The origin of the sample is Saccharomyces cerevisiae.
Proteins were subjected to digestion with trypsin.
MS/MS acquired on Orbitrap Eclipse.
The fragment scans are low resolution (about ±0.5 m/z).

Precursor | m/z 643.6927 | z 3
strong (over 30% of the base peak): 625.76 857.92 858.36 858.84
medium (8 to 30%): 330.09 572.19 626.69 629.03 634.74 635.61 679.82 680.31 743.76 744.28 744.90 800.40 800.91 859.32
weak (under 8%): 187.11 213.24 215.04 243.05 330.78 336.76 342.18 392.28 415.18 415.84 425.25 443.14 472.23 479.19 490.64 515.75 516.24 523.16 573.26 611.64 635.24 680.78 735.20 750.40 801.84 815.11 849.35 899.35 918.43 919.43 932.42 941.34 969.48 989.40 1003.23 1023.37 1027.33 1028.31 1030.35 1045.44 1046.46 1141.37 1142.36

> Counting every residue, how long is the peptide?
It has 17 residues.

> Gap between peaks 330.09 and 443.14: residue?
A difference of 113.05 is observed; it matches leucine or isoleucine (L/I), residue mass 113.08.

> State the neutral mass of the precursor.
1928.056 Da. Working: subtract the proton mass 1.00728 from the m/z, then multiply by 3.

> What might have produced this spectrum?
TLDLQSQLSITKPELSR, probability 99%

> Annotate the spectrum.
857.92 y(15)^2+; 743.76 y(13)^2+; 800.91 y(14)^2+; 679.82 y(12)^2+; 330.09 b(3); 572.19 y(10)^2+; 187.11 a(2); 215.04 b(2); 899.35 b(8); 515.75 y(9)^2+; 443.14 b(4); 472.23 y(8)^2+

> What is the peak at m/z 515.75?
The annotation at m/z 515.75 is y(9)^2+, which stands for the last 9 residues (SITKPELSR), charge 2+.

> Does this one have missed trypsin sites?
Zero missed sites.